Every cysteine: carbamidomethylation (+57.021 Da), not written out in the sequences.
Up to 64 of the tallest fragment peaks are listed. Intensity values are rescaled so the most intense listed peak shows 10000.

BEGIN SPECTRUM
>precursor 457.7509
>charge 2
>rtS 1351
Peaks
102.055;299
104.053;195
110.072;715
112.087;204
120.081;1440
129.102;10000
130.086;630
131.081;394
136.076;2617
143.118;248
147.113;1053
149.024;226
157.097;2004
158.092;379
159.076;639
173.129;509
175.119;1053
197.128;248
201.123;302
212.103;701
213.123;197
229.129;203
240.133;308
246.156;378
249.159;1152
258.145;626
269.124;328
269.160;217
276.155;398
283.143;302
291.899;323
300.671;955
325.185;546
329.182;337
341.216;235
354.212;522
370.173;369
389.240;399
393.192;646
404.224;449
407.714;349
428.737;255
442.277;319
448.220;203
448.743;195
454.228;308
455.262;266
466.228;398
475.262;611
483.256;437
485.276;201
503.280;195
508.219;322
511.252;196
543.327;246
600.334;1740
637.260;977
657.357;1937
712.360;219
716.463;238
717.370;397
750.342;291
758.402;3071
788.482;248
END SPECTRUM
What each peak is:
ion	m/z
y1 +K	147.11
y2 +E	276.16
y3 +I	389.24
y4 +N	503.28
y5 +P	600.33
y5²⁺	300.67
y6 +G	657.36
y6²⁺	329.18
y7 +T	758.40
b2 +GV	157.10
b3 +T	258.15
y1-NH3	130.09
y4-H2O	485.28
b3-H2O	240.13
a2	129.10
precursor-H2O²⁺	448.74
int(TG-CO)	131.08
int(TG)	159.08
int(VT-CO)	173.13
int(VT)	201.12
int(PN)	212.10
int(GPN)	269.12
int(PNI)	325.19
int(TGPN)	370.17
int(PNIE)	454.23
imm(E)	102.06
Ranked matches:
1. GVTGPNIEK 0.99
Elemental formula: C39H67N11O14; Theoretical neutral mass: 913.4869 Da; Organism: Homo sapiens; Observed mass: 913.487 Da

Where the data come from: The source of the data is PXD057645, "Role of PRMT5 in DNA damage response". Organism(s): Homo sapiens. Proteins were proteolysed with trypsin. The peptide ions were fragmented by HCD; the mass spectrometer was Orbitrap Exploris 240.